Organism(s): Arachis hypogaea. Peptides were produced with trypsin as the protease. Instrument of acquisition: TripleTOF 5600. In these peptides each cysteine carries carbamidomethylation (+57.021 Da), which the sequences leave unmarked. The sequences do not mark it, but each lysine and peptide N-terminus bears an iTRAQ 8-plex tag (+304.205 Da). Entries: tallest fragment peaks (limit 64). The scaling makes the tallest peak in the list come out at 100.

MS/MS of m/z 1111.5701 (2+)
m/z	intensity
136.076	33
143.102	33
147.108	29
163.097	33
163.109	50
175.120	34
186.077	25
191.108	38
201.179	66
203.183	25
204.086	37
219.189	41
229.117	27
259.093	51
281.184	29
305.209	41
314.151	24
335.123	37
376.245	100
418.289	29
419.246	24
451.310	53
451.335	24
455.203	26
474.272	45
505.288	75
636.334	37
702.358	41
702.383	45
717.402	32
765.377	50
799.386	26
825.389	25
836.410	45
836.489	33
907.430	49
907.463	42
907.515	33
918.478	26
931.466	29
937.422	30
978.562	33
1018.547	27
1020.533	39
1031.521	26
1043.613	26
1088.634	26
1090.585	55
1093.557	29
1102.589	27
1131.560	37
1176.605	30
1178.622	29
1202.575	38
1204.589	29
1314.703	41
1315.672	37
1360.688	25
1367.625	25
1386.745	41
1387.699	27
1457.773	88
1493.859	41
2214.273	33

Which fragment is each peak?
- 175.12: y1 +R
- 474.27: y4 +LEG
- 702.38: y6 +VE
- 931.47: y8 +ND
- 1131.56: y10 +SL
- 1315.67: y12 +LA
- 1386.75: y13 +A
- 1457.77: y14 +A
- 376.25: b1 +A
- 505.29: b2 +E
- 636.33: b3 +M
- 765.38: b4 +E
- 836.41: b5 +A
- 907.46: b6 +A
- 1020.53: b7 +L
- 1178.62: b9 +AS
- 799.39: y7-H2O
- 1387.70: b11-H2O

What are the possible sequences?
1. AEMEAALASLNDVELEGR (99%)